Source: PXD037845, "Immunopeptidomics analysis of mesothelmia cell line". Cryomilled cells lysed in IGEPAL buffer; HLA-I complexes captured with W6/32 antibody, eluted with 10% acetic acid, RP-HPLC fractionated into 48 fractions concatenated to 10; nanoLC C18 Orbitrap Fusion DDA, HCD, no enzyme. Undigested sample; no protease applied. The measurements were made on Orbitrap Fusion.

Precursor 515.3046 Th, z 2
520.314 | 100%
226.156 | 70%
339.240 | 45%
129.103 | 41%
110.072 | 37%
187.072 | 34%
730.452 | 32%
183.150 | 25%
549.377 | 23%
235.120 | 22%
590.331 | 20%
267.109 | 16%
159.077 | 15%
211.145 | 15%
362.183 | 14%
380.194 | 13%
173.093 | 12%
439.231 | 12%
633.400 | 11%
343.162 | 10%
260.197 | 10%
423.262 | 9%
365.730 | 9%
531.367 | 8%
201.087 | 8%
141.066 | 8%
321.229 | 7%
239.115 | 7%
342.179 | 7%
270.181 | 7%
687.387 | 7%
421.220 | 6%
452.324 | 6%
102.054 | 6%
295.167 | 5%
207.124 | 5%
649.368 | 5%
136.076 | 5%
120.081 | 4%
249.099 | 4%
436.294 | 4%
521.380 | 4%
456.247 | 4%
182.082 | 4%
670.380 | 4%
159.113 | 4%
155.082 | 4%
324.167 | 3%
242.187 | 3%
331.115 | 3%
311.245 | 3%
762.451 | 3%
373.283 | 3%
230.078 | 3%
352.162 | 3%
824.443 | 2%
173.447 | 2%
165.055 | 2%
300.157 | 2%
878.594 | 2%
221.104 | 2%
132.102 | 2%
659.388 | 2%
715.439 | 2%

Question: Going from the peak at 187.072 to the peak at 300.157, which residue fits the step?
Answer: Subtraction gives 113.085, which matches the residue mass of leucine or isoleucine (L/I) (113.084).

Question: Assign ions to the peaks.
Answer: y1 = 182.082; y2 = 295.167; y3 = 423.262; y4 = 520.314; y5 = 633.400; y6 = 730.452; y6^2 = 365.730; b2 = 187.072; b3 = 300.157; a2 = 159.077; int(LPK) = 339.240; int(PLPK) = 436.294; int(LPKL) = 452.324; int(PLPKL) = 549.377; immonium E = 102.054; immonium Y = 136.076

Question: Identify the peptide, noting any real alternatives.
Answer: GEIPLPKLY
Assignment confidence: high, 99%

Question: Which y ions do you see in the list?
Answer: y1, y2, y3, y4, y5 and y6.

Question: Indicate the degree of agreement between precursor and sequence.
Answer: m/z (calc) = 515.3026; error = +3.9 ppm.